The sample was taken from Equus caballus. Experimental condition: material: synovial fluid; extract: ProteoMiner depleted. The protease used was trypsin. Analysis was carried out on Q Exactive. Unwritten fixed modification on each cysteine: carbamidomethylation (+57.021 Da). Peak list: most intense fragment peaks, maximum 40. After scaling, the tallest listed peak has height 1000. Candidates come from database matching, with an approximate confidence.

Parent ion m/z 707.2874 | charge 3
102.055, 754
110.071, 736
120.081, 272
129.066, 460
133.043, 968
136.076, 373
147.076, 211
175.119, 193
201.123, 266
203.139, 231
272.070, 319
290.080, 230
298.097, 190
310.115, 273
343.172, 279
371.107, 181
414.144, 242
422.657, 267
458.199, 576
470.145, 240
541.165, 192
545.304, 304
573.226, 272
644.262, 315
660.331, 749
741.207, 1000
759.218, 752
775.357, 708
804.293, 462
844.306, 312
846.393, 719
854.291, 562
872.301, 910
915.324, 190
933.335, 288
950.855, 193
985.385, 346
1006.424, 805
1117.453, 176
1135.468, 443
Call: ECCHGDLLECADDRADLA
Estimated confidence: very strong
Mods: only the fixed ones
Explained intensity: 76%
Bonds covered: 10 of 17
Neutral mass: 2118.840 Da
Termini: one end was not made by the enzyme
Peak identities:
102.055: a1
110.071: immonium H
133.043: immonium C(cam)
203.139: y2
272.070: b2-18
290.080: b2
298.097: internal CH
310.115: internal HGD
343.172: internal DRA
371.107: b6-18^2
458.199: internal ADDR
470.145: internal CHGD
545.304: y5
660.331: y6
741.207: b6-18
759.218: b6
775.357: y7
844.306: a7
846.393: y8
854.291: b7-18
872.301: b7
950.855: b16-17^2
985.385: b8
1006.424: y9
1117.453: y10-18
1135.468: y10